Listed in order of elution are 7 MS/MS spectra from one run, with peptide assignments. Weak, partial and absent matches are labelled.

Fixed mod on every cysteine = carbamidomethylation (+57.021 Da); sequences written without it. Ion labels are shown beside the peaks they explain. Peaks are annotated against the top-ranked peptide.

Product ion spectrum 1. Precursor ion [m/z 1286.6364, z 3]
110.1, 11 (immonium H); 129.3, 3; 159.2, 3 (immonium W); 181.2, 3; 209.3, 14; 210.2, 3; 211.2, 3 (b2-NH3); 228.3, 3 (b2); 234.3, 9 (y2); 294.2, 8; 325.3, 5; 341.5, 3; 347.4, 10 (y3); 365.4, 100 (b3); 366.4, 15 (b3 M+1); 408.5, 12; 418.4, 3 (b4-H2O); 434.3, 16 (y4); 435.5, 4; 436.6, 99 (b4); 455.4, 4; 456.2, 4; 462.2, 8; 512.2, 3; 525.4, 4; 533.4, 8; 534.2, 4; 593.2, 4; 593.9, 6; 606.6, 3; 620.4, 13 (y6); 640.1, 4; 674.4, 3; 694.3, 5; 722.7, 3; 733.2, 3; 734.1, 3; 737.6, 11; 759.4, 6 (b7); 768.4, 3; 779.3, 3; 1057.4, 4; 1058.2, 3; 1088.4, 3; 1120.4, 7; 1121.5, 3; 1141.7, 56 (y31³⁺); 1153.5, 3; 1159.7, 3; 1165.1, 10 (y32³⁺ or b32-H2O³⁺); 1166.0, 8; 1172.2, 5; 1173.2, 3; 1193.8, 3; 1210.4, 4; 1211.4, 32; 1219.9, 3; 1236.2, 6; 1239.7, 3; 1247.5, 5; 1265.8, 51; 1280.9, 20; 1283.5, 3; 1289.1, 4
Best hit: VQHAPPEMGPQPSAEASWQFFM[+15.9949]SDKPLNLSVSLSK with an M+1 precursor
Est. probability: 70%
Other contenders: VQHAPPEM[+15.9949]GPQPSAEASWQFFMSDKPLNLSVSLSK with an M+1 precursor [20%]
Same sequence; the site is what is uncertain.
Observed mass: 3856.887 Da (M+1 peak)

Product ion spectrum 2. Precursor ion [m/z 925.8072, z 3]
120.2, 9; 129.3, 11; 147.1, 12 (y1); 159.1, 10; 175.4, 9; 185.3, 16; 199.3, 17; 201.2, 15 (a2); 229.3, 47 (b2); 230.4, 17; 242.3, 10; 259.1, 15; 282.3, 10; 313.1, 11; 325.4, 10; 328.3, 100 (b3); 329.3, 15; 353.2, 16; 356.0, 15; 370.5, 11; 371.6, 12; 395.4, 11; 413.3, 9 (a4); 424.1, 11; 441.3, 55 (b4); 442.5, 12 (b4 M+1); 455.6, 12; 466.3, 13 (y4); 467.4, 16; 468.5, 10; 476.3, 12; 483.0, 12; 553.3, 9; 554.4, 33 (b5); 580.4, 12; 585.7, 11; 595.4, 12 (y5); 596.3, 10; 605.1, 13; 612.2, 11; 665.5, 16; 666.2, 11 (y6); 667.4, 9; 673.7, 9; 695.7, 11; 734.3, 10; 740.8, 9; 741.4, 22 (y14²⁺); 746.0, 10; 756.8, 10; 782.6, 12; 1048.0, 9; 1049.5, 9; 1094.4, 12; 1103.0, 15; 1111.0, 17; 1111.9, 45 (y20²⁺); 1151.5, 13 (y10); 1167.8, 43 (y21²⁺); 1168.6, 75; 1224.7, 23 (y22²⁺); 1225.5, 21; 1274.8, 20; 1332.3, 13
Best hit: IDVLLQQIEELGSEGKVEEAQ[+0.9840]GMMK
Est. probability: 70%
Other contenders: IDVLLQQIEELGSEGKVEEAQGMMK with an M+1 precursor [15%]; other [15%]
Deamidation and a 13C precursor both add about 1 Da.
Observed mass: 2774.400 Da

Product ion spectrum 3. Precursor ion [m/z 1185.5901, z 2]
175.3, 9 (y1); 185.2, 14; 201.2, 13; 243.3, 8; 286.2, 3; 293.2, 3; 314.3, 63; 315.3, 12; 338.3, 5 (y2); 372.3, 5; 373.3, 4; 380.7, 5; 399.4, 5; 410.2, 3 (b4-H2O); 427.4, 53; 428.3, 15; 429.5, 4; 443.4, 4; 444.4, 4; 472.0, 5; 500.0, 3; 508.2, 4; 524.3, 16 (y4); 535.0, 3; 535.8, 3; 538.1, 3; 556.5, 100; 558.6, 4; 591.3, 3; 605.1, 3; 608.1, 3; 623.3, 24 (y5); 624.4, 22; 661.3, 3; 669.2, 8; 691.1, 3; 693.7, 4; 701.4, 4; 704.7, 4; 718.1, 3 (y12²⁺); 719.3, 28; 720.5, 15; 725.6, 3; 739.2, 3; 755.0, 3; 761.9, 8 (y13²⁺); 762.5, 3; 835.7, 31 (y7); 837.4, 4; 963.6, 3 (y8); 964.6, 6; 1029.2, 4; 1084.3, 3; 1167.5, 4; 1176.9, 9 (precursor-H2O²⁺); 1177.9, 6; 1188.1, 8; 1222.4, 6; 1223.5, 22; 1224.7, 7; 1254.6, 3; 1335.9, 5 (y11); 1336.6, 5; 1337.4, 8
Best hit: [+43.0058]-AAELEYESVLCVKPDVSVYR
Est. probability: 90%
Mods: carbamylation on the N-terminus; Molecular formula: C104H164N26O35S; Precursor mass error: +3.5 ppm; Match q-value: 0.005; Observed mass: 2369.166 Da

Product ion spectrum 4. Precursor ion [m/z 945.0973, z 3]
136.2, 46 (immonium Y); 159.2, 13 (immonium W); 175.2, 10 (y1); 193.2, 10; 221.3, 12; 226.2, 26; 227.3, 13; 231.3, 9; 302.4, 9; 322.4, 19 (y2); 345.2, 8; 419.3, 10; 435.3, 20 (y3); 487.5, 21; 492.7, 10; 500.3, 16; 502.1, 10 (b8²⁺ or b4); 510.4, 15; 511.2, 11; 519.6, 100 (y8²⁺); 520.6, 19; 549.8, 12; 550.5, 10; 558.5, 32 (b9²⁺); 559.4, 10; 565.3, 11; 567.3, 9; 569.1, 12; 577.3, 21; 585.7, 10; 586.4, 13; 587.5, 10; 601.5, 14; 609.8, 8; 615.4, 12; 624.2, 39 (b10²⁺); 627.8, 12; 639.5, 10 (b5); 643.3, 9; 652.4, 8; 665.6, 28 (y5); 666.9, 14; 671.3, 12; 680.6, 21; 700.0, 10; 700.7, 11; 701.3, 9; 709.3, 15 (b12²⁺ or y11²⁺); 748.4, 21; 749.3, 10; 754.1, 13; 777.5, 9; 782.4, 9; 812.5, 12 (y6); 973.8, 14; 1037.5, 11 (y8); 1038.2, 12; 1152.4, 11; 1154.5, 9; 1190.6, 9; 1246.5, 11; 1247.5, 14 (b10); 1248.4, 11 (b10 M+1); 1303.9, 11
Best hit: LDWSHN[+0.9840]FTNMLGYTDPQFTELM[+15.9949]R
Est. probability: 70%
Other contenders: LDWSHNFTNMLGYTDPQFTELM[+15.9949]R with an M+1 precursor [15%]; LDWSHNFTN[+0.9840]MLGYTDPQFTELM[+15.9949]R [10%]
Observed mass: 2832.270 Da

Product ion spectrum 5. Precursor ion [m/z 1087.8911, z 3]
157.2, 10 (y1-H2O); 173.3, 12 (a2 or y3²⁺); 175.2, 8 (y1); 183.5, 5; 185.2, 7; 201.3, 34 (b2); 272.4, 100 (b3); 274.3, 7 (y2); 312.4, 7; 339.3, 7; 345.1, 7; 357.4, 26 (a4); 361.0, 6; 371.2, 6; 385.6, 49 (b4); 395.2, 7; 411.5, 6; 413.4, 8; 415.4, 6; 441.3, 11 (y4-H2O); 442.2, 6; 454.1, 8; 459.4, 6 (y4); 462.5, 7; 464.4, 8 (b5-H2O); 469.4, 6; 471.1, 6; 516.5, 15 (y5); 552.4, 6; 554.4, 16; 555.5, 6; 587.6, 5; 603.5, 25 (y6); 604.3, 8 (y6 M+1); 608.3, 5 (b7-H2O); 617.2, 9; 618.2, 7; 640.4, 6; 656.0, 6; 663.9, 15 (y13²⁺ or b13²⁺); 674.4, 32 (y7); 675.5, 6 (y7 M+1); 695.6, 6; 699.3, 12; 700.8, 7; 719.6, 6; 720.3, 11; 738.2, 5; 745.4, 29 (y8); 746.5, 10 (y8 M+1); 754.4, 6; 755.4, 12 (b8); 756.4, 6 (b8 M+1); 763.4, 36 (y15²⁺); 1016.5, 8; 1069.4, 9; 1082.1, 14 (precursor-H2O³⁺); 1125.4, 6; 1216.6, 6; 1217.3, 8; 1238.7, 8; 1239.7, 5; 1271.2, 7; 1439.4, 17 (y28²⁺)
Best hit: TVAIPSGESQIN[+0.9840]QIALNPTGTFLYAASGNAVR
Est. probability: 15%
Other contenders: TVAIPSGESQINQIALN[+0.9840]PTGTFLYAASGNAVR [10%]; TVAIPSGESQINQ[+0.9840]IALNPTGTFLYAASGNAVR [10%]; TVAIPSGESQ[+0.9840]INQIALNPTGTFLYAASGNAVR [5%]; other [60%]
Same sequence; the site is what is uncertain.
Observed mass: 3260.651 Da

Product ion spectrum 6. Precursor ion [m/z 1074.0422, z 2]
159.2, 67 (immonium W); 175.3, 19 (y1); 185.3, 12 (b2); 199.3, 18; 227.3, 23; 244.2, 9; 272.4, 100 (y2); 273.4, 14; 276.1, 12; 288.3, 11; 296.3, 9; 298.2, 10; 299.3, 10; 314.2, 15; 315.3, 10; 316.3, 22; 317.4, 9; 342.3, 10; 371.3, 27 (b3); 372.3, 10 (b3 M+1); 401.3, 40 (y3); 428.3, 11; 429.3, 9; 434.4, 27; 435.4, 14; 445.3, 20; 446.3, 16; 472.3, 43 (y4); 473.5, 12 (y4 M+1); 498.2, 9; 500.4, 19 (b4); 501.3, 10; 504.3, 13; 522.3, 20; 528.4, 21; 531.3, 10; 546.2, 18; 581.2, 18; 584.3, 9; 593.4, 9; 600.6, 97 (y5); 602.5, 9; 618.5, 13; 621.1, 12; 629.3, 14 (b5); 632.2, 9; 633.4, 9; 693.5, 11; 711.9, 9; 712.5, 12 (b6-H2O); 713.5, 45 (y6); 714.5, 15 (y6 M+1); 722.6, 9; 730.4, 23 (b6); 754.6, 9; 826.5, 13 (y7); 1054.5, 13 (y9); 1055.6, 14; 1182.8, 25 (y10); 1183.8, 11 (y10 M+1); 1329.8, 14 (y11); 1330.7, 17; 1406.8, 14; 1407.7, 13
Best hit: ALWEETSFQLDLLQAEPR with an M+1 precursor
Est. probability: 75%
Other contenders: ALWEETSFQ[+0.9840]LDLLQAEPR [10%]
Observed mass: 2146.070 Da (M+1 peak)

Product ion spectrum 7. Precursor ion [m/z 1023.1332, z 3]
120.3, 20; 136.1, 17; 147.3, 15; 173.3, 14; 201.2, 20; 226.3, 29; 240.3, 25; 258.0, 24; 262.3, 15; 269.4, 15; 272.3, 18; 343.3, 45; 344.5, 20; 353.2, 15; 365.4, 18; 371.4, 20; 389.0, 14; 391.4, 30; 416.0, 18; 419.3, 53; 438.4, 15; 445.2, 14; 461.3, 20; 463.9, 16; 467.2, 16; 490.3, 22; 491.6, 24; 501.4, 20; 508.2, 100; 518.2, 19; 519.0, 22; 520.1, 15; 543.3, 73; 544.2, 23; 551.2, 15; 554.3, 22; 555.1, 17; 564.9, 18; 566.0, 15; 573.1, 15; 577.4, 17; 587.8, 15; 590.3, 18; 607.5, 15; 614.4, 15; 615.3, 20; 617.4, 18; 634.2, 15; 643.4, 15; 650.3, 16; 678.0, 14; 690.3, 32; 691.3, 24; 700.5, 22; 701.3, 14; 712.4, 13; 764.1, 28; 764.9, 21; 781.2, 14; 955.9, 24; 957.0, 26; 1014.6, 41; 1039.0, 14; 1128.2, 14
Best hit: none found
Observed mass: 3066.378 Da

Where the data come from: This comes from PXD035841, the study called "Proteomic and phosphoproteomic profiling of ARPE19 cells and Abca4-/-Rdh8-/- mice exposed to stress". Organisms in this study: Homo sapiens and Mus musculus. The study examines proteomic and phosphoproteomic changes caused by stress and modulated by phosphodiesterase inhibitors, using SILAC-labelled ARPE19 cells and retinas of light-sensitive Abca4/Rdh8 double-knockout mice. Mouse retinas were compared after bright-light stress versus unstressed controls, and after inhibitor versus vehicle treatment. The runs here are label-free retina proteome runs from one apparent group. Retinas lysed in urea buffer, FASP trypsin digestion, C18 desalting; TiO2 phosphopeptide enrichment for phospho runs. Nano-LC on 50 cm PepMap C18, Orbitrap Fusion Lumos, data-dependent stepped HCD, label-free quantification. The peptides come from proteins digested with trypsin. Run on Orbitrap Fusion Lumos, fragmented with HCD. The fragment scans are low resolution (about ±0.5 m/z).